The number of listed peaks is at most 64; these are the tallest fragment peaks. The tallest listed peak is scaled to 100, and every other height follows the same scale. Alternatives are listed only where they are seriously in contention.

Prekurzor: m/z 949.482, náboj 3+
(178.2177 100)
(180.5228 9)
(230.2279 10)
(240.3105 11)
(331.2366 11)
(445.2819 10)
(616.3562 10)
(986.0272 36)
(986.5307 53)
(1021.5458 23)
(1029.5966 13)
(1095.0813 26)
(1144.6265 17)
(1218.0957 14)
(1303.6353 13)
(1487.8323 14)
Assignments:
| m/z | ion |
|---|---|
| 331.2366 | y(3) |
| 1029.5966 | y(10) |
| 1487.8323 | y(13) |
| 986.0272 | y(18)²⁺ |
| 1021.5458 | y(19)²⁺ |
| 1095.0813 | y(20)²⁺ |
| 1144.6265 | y(21)²⁺ |
| 986.5307 | y(18)²⁺ 13C |
Matches:
1. LGNNC[+57.0215]VFAPADVTSEK[+114.0429]DVQTALALAK	probable, 90%
Modified residues: carbamidomethylation on C5 and a diglycine remnant of ubiquitin on K16; Explained intensity: 52%; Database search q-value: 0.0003; Source protein: 3-hydroxyacyl-CoA dehydrogenase type-2 (HSD17B10, Q99714); Position in protein: 54-79; Protein's organism: Homo sapiens; Observed mass: 2845.424 Da; Order not shown by the fragments: L1-C5, P9-T13, S14-K16, D17-A23, L24-K26

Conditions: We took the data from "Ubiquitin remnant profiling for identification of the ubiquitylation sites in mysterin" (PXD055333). Species: Homo sapiens. Conditions of this sample: strain: HEK293T; material: cells; genotype: mysterin RING finger mutant (H4014N) overexpression; extract: K-ε-GG ubiquitin remnant peptide enrichment. Proteolysis: trypsin. Run on Orbitrap Fusion Lumos, fragmented with HCD.